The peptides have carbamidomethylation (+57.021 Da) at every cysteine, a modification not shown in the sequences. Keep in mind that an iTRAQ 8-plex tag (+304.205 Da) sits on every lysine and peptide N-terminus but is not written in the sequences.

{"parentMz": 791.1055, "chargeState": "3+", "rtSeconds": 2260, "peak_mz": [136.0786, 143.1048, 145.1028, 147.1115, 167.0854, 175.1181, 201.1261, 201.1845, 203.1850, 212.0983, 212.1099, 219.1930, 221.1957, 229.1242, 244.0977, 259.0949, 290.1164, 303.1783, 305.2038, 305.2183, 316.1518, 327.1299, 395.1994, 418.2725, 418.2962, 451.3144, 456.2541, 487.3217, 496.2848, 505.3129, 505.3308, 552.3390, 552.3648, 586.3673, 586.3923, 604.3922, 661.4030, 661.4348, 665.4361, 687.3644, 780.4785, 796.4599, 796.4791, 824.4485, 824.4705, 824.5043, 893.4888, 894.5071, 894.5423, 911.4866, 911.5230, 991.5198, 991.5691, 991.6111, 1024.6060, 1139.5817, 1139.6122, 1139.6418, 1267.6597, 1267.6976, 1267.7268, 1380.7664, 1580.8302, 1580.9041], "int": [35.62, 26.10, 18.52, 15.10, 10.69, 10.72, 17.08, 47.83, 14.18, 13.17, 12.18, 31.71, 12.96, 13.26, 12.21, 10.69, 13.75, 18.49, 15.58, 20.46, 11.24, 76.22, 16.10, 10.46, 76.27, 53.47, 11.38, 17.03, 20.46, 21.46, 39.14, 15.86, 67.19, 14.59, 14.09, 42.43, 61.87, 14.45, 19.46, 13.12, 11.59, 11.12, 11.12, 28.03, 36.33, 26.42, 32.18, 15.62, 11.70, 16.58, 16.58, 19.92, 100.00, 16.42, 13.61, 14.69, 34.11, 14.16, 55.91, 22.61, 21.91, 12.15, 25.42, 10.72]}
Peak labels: y1 +K at 451.3144, y2 +T at 552.3648, y4 +DI at 780.4785, y5 +N at 894.5071, y6 +P at 991.5691, y6++ at 496.2848, b1 +L at 418.2962, b2 +S at 505.3308, b3 +V at 604.3922, b5 +GY at 824.4705, b6 +S at 911.5230, b7 +L at 1024.6060, b8 +D at 1139.6122, b9 +Q at 1267.6976, b10 +I at 1380.7664, b2-H2O at 487.3217, b3-H2O at 586.3923, b6-H2O at 893.4888, internal SLD at 316.1518, internal PND at 327.1299, Imm-Y at 136.0786
Shortlist:
- LSVGYSLDQIPNDITK, very high, 99%
Modifications: only the fixed ones
Precursor error: -13.0 ppm
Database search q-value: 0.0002
Observed mass: 2370.295 Da
Order not shown by the fragments: G4-Y5, D13-I14

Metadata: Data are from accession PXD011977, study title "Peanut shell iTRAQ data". The analysed material came from Arachis hypogaea. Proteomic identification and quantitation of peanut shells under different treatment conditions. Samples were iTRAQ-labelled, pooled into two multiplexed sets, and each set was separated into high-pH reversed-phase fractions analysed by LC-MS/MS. Recorded for this sample: run type: fraction series; material: shell; extract: high-pH reversed-phase peptide fraction; itraq channels: mixed treatment conditions. Digestion protease: trypsin. Spectrometer: TripleTOF 5600.